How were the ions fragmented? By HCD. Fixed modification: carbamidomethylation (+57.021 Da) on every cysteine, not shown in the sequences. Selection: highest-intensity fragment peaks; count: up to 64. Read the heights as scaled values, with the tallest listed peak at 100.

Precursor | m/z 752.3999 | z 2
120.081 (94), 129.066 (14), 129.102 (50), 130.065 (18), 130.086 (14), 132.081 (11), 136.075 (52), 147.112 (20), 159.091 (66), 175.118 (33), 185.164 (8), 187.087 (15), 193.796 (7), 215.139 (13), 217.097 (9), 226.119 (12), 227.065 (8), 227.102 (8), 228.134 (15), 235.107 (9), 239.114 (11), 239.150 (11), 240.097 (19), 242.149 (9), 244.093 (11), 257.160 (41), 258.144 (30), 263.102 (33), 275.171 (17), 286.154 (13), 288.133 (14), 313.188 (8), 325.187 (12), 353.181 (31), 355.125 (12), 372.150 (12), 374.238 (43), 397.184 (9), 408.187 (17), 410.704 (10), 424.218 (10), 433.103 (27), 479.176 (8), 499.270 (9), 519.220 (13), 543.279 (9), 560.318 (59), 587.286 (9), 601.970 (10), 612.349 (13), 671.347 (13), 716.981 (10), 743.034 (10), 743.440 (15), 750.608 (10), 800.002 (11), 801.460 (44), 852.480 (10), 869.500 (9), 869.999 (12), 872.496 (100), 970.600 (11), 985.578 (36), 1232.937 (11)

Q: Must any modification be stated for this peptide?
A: Modifications to report: none.

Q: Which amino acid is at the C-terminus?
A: The residue is lysine (K).

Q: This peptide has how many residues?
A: It contains 12 residues.

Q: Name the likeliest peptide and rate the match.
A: FDQQLALQWVQK - near certain

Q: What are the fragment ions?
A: 120.08 imm F, 129.10 y1-18, 130.09 y1-17, 147.11 y1, 159.09 imm W, 228.13 internal VQ, 235.11 a2, 242.15 internal QL, 244.09 internal DQ, 257.16 y2-18, 258.14 y2-17, 263.10 b2, 275.17 y2, 286.15 internal WV, 313.19 internal QLA, 372.15 internal DQQ, 374.24 y3, 519.22 b4, 560.32 y4, 671.35 y5-17, 801.46 y6, 872.50 y7, 985.58 y8

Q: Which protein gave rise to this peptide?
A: Cholinesterase (BCHE, P06276), residues 197 to 208.

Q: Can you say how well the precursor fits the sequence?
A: The calculated m/z equals 752.4014; accordingly, the error equals -1.9 ppm.